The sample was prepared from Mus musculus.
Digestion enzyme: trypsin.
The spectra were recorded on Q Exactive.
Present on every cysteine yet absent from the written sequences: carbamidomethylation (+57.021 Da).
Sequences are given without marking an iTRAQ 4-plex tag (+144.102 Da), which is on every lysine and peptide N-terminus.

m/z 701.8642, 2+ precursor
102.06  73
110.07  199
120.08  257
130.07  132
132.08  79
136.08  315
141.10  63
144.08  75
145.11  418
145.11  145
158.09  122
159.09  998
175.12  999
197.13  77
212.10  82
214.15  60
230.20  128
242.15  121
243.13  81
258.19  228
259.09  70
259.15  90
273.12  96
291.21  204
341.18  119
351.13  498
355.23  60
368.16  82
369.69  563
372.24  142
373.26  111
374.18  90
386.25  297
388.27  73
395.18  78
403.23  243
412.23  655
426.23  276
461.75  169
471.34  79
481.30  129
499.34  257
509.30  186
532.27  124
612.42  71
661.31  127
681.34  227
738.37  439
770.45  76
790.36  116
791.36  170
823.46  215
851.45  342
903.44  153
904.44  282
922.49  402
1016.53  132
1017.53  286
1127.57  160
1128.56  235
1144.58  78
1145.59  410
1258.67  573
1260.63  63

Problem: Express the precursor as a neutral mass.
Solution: By the relation M = (m/z − 1.00728) × 2, M is 1401.714 Da.

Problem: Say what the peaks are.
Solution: 368.16: y2 +WY, 1144.58: y10, 259.15: b1 +N, 372.24: b2 +L, 509.30: b3 +H, 681.34: b5 +GD, 341.18: b5^2, 738.37: b6 +G, 369.69: b6^2, 851.45: b7 +I, 426.23: b7^2, 922.49: b8 +A, 461.75: b8^2, 481.30: a3, 823.46: a7, 242.15: internal-GIA, 355.23: internal-GIAL, 110.07: imm(H), 136.08: imm(Y), 159.09: imm(W), 145.11: whole tag

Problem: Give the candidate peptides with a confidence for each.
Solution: {"NLHGDGIALWY": "85%", "NLHGDGLAIWY": "15%"}
I/L variants: identical fragment masses.

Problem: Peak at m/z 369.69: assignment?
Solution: m/z 369.69 is assigned as b6^2, that is, the first 6 residues (NLHGDG), charge 2+.

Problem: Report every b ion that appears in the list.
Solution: b1, b2, b3, b5, b6, b7 and b8.

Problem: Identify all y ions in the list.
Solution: y2 and y10.

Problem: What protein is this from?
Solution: Vesicular integral-membrane protein VIP36 (Lman2, Q9DBH5), residues 129 to 139 (other genes whose proteins hold it: 1).